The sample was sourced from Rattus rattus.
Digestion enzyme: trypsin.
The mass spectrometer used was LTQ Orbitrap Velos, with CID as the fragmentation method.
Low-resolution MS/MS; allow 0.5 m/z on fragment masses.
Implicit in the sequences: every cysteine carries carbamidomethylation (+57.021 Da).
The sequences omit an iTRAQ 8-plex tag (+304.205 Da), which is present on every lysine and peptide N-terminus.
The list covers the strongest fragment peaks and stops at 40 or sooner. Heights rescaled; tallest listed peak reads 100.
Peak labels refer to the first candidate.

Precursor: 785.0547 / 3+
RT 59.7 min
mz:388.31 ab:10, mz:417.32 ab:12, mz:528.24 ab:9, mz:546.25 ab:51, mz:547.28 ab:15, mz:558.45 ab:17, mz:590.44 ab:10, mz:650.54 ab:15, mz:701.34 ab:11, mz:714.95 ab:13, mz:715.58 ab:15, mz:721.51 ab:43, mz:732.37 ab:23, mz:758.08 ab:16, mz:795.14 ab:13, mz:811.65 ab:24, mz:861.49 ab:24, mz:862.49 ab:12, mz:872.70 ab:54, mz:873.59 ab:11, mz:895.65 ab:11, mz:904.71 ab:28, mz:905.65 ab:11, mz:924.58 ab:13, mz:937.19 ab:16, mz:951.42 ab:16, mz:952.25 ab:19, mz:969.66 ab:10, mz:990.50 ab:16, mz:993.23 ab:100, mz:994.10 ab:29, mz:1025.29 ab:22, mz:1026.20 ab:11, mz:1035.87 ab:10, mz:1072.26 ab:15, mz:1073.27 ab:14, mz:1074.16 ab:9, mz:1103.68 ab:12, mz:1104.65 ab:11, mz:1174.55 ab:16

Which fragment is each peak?
417.32 = y3 +LER, 546.25 = y4 +E, 732.37 = y6 +AD, 861.49 = y7 +E, 990.50 = y8 +E, 1103.68 = y9 +L, 1174.55 = y10 +A, 795.14 = y13^2 +REE, 951.42 = y16^2 +LAE, 590.44 = b7^2, 811.65 = b11^2, 904.71 = b13^2 +AD, 528.24 = y4-18, 547.28 = y4 iso1, 862.49 = y7 iso1

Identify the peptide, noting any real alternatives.
M(+15.99)LAEREEALEEADELER
How sure: near certain, 99%

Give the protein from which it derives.
Nucleolar protein 12 (Nol12, Q5D1Z3, Rattus norvegicus), residues 71 to 87.

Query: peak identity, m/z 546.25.
At m/z 546.25: y4, corresponding to the last 4 residues (ELER), charge 1+.

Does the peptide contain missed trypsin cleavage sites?
1, after R5.